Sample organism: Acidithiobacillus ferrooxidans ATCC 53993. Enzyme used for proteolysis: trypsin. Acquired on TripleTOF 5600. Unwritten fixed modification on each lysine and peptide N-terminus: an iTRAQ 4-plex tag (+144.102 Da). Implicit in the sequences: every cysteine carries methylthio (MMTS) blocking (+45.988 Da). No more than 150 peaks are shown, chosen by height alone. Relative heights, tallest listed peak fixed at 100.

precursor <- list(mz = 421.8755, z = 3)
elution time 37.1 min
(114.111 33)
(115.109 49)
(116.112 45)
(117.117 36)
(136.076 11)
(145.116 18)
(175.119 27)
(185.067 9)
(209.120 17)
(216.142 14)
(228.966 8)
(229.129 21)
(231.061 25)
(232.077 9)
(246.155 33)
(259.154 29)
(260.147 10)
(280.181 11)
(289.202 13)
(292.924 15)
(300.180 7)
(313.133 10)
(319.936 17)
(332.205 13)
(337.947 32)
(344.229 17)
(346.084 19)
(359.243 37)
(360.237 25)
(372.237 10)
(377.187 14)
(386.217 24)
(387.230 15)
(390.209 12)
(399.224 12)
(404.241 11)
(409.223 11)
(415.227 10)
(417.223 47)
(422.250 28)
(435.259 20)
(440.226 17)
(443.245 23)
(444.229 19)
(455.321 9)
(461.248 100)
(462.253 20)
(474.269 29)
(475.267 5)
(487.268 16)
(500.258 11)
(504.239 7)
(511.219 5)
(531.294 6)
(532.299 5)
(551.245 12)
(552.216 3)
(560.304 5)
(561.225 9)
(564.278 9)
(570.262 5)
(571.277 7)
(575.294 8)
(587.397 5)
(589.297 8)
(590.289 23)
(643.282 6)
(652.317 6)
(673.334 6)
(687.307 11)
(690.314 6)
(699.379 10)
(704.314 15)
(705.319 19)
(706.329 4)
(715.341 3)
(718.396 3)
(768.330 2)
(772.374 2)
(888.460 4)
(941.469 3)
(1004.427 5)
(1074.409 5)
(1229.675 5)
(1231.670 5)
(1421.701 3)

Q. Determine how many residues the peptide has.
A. Peptide length = 11 residues.

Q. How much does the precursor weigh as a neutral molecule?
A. 1262.605 Da, i.e. (m/z − 1.00728) × 3.

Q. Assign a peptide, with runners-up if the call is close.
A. ATSGVDDDLAR
Probability correct: 99%

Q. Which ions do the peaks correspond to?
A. 114.111: tag reporter, 115.109: tag reporter, 116.112: tag reporter, 117.117: tag reporter, 175.119: y1, 229.129: y2-NH3, 246.155: y2, 289.202: a2, 359.243: y3, 386.217: b3-H2O, 443.245: b4-H2O, 461.248: b4, 462.253: b4 13C, 474.269: y4, 571.277: y5-H2O, 589.297: y5, 687.307: y6-NH3, 704.314: y6, 772.374: b7-H2O

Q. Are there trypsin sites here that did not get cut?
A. Zero.

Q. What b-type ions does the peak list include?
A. b4.

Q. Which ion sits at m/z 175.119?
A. m/z 175.119: y1, the last residue (R), charge 1+.